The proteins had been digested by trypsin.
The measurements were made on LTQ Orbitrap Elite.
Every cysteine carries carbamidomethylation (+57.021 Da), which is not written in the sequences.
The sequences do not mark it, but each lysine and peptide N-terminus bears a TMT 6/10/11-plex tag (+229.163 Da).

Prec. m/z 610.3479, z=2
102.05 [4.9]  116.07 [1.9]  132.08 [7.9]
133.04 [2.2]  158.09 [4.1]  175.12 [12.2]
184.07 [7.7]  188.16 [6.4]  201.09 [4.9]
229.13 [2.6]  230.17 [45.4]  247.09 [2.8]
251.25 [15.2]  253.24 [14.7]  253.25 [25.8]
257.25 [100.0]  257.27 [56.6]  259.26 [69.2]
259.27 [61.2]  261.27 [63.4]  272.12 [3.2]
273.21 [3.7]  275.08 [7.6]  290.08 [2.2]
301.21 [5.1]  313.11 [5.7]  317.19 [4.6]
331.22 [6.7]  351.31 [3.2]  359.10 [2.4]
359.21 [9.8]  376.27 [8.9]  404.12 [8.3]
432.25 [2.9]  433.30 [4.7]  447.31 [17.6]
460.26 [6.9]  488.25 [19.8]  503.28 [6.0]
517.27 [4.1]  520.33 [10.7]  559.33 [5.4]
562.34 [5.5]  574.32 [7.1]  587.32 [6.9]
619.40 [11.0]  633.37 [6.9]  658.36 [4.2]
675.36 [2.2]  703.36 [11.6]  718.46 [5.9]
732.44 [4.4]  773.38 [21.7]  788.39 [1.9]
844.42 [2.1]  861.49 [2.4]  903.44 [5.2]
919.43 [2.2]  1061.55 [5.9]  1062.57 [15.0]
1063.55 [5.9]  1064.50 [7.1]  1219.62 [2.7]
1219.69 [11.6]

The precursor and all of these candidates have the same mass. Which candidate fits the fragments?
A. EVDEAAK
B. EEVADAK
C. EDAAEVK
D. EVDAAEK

Answer: B
In terms of matched b and y ions, the counts are 6 for A, 13 for B, 4 for C and 4 for D.

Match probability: 0.98
Fragment ions:
376.27 → y1
447.31 → y2
562.34 → y3
633.37 → y4
317.19 → y4^2+
732.44 → y5
861.49 → y6
359.21 → b1
488.25 → b2
587.32 → b3
658.36 → b4
773.38 → b5
844.42 → b6
331.22 → a1
460.26 → a2
559.33 → a3
1219.69 → precursor
102.05 → E immonium
230.17 → whole tag